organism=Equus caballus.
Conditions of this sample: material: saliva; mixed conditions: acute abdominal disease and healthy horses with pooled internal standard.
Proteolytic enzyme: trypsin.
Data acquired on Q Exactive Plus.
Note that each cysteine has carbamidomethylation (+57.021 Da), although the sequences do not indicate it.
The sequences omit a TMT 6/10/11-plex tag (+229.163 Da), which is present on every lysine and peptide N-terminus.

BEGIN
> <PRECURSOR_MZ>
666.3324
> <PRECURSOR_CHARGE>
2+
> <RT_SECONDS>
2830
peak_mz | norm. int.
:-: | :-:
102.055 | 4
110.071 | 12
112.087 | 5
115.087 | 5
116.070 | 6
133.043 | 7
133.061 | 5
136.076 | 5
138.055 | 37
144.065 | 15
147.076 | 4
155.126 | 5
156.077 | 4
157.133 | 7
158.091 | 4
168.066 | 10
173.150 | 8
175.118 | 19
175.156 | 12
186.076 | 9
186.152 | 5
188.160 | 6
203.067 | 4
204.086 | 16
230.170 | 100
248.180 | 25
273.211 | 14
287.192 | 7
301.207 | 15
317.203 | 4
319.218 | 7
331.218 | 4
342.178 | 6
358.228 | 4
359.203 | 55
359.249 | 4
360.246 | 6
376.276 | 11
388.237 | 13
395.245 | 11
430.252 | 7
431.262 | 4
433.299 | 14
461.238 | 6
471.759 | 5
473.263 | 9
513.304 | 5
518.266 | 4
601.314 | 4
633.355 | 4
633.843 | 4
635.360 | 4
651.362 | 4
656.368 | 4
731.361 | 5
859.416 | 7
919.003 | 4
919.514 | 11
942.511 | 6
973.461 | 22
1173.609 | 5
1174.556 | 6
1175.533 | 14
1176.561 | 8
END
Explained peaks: y1 (175.118), y6 (731.361), y7 (859.416), b1 (358.228), b2 (473.263), b3 (601.314), y1-NH3 (158.091), imm. E (102.055), imm. R-NH3 (112.087), imm. C(cam) (133.043), intact tag (230.170)
Candidates, best first:
1. QDQPLECGR: 35%
Measured neutral mass: 1330.650 Da